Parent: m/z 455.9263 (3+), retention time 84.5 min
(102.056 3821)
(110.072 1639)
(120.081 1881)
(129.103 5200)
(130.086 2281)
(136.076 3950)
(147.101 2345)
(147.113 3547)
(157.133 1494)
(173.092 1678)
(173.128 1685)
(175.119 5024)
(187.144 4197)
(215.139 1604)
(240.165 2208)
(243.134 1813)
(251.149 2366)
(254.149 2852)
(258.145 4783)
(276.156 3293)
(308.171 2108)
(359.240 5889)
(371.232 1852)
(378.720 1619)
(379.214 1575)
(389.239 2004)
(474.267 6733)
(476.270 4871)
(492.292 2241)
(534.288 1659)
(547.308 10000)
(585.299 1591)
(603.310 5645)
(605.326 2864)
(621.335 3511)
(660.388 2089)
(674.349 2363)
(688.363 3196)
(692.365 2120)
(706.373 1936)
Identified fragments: {"imm. E": 102.056, "y1-H2O": 129.103, "y1-NH3": 130.086, "imm. Y": 136.076, "y1": 147.113, "b2": 258.145, "y2": 276.156, "b3": 371.232, "y3": 389.239, "y4": 476.270, "b4": 534.288, "y5": 547.308, "b5": 605.326, "y6": 660.388, "b6-H2O": 688.363, "b6": 706.373}
Best match: KELYATIASLEK
Confidence in the match: 99%
Modifications: none
Calculated mass: 1364.7551 Da
Explained intensity: 46%
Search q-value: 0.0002
Protein: Uncharacterized protein (CHLRE_04g217914v5, A0A2K3DTF4)
Taxon: Chlamydomonas reinhardtii
Residues the ladder does not order: K1-E2
Likely interfering peptide: LHGLAEAAEDALR [z=3] - y1 175.119, b2 251.149, b3 308.171, y3 359.240, y4 474.267, b5 492.292, y5 603.310, b6 621.335, y6 674.349

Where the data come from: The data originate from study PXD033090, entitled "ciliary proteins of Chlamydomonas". Sample source (organism): Chlamydomonas reinhardtii. The sample: strain: 21gr (CC-1690, mt+); genotype: wild type; material: cilia. The protease here was trypsin. Instrument: Q Exactive HF, HCD.